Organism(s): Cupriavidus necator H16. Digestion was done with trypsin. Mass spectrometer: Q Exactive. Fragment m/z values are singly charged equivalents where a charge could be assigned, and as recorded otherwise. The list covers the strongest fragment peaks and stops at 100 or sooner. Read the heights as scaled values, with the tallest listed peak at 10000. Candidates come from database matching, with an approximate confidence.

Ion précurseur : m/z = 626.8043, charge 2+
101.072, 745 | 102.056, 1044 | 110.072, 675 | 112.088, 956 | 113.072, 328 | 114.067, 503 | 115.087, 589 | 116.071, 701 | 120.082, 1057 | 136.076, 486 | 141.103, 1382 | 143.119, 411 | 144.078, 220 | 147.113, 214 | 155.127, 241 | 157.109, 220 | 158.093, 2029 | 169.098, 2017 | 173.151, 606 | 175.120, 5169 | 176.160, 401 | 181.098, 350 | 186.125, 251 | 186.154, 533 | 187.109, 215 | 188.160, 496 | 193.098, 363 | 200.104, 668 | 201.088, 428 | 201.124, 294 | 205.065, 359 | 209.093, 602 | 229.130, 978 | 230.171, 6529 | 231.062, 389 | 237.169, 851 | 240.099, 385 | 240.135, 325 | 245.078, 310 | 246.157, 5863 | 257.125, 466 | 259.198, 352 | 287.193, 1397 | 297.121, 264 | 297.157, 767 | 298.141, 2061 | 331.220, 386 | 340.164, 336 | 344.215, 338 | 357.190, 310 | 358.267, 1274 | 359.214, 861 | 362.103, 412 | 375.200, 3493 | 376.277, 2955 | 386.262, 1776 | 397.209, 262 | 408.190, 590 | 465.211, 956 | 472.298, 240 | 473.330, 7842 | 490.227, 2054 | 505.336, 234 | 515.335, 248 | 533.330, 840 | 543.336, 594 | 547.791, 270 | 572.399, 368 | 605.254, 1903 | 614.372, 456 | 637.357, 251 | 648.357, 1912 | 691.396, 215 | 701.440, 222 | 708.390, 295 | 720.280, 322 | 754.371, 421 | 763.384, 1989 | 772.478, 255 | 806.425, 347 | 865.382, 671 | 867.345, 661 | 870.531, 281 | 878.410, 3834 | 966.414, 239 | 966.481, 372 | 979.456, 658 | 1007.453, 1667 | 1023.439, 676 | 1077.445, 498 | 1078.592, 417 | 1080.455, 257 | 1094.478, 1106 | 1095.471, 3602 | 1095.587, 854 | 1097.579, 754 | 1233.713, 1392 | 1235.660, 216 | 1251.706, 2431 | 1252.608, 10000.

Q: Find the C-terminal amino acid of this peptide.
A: Residue: arginine (R).

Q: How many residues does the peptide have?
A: Number of residues: 9.

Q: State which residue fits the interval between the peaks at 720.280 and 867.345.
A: The gap equals 147.065 and corresponds to phenylalanine (F), which has a residue mass of 147.068.

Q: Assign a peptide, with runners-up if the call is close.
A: {"(+229.16)-GVFDDDEAR": "99%"}

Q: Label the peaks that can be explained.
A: y1 = 175.120, y2 = 246.157, y3 = 375.200, y4 = 490.227, y5 = 605.254, y6 = 720.280, y7 = 867.345, y8 = 966.414, b1 = 287.193, b2 = 386.262, b3 = 533.330, b4 = 648.357, b5 = 763.384, b6 = 878.410, b7 = 1007.453, y1-H2O = 157.109, y1-NH3 = 158.093, y2-NH3 = 229.130, y3-H2O = 357.190, a1 = 259.198, a2 = 358.267, a3 = 505.336, a7 = 979.456, precursor = 1252.608, E immonium = 102.056, R-NH3 immonium = 112.088, F immonium = 120.082, intact tag = 230.171

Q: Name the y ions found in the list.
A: y1, y2, y3, y4, y5, y6, y7 and y8.

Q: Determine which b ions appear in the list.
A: b1, b2, b3, b4, b5, b6 and b7.